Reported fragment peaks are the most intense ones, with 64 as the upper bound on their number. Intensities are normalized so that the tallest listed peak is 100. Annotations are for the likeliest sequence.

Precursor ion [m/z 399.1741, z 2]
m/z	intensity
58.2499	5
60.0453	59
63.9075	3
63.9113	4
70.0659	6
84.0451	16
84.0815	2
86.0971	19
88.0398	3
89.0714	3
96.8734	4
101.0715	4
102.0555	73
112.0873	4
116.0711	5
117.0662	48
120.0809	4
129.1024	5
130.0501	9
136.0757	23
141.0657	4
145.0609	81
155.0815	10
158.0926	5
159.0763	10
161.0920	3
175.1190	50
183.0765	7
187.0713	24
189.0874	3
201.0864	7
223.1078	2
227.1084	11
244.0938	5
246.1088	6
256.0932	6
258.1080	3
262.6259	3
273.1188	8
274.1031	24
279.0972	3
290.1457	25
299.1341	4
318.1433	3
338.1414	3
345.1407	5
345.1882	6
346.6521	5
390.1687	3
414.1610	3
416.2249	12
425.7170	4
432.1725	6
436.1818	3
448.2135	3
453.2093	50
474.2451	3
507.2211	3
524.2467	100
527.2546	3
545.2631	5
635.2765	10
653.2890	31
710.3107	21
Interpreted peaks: a1 = 60.0453, imm(E-H2O) = 84.0451, imm(D) = 88.0398, imm(E) = 102.0555, imm(R-NH3) = 112.0873, a2 = 117.0662, imm(Y) = 136.0757, b2 = 145.0609, y1-NH3 = 158.0926, GE-CO internal = 159.0763, y1 = 175.1190, EA-H2O internal = 183.0765, GE internal = 187.0713, EA internal = 201.0864, a3 = 246.1088, b3-H2O = 256.0932, GEA internal = 258.1080, y4++ = 262.6259, y2-NH3 = 273.1188, b3 = 274.1031, YD internal = 279.0972, y2 = 290.1457, y5-H2O++ = 318.1433, b4 = 345.1407, y6-H2O++ = 346.6521, precursor-H2O++ = 390.1687, y3-NH3 = 436.1818, y3 = 453.2093, y4-NH3 = 507.2211, y4 = 524.2467, y5-H2O = 635.2765, y5 = 653.2890, y6 = 710.3107
Putative IDs:
  SGEAYDR: almost certain
PTMs: none
Precursor mass error: -1.9 ppm
Share of listed intensity explained: 82%
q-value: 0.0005
Residues the ladder does not order: none

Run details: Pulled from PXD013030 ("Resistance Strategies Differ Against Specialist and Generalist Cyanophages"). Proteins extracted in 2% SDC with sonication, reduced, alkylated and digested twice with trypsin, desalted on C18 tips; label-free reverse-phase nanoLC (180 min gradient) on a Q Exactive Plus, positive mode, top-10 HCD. Sample details: organism: Synechococcus; treatment: cyanophage infection. Peptides were produced with trypsin as the protease. Fragmentation method: HCD.